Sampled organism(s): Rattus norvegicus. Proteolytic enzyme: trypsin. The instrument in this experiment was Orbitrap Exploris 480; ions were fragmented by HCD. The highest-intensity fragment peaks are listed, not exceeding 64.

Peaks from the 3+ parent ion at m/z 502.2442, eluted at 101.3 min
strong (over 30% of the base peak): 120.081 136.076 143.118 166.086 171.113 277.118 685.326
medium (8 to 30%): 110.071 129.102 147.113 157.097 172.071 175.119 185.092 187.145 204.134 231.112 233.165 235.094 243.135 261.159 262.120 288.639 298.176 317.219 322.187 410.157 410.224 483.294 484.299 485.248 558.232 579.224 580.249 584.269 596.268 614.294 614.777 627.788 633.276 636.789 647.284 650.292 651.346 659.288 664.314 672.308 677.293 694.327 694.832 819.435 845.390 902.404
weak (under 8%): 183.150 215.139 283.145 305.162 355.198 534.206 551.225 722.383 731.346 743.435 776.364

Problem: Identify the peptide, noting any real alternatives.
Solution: FIC(+45.99)IYPAYLNNK
Confidence: 0.90
Runners-up: n/a

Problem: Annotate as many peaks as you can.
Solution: 147.113 (y1), 651.346 (y5), 722.383 (y6), 819.435 (y7), 410.224 (y7(2+)), 261.159 (b2), 410.157 (b3), 129.102 (y1-18), 233.165 (a2), 120.081 (Imm-F), 136.076 (Imm-Y)

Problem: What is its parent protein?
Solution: Signal recognition particle 19 kDa protein (Srp19, A0A8I6AFH8), residues 15 to 26 (not unique: other genes encoding it, 1).

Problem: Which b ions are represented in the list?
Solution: b2 and b3.